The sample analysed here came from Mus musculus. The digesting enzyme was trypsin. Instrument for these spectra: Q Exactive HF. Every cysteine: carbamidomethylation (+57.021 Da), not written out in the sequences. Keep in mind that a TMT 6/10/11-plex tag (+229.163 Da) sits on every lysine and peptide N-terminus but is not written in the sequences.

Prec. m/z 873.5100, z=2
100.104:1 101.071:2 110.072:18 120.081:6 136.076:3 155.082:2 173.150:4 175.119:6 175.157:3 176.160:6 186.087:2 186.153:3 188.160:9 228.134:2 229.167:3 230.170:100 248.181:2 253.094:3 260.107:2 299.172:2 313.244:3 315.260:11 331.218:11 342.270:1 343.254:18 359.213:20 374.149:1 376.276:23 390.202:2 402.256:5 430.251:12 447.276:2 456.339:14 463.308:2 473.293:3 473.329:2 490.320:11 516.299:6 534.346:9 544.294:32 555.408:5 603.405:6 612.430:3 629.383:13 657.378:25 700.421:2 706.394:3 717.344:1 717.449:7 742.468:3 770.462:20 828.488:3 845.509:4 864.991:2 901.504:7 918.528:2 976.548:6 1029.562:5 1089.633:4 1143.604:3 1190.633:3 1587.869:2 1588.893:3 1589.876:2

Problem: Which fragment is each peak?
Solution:
- Imm-Q, 101.071
- AN internal, 186.087
- NL internal, 228.134
- cleaved tag, 230.170
- MQ internal, 260.107
- ANL internal, 299.172
- a1, 331.218
- b1, 359.213
- MQN internal, 374.149
- y1, 376.276
- a2, 402.256
- b2, 430.251
- y2-NH3, 473.293
- y2, 490.320
- a3, 516.299
- b3, 544.294
- y3, 603.405
- a4, 629.383
- b4, 657.378
- y4-NH3, 700.421
- y4, 717.449
- a5, 742.468
- b5, 770.462
- y5, 845.509
- prec-NH3^2, 864.991
- b6, 901.504
- y6, 976.548
- b7, 1029.562
- y7, 1089.633
- b8, 1143.604

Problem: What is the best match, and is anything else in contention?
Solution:
1. EANLLMQNLNK, 99%
Apparently also in the isolation window: ILVGPSEIGDASK [z=2] - b2 456.339, y2 463.308, y3 534.346, b3 555.408, b4 612.430, y5 706.394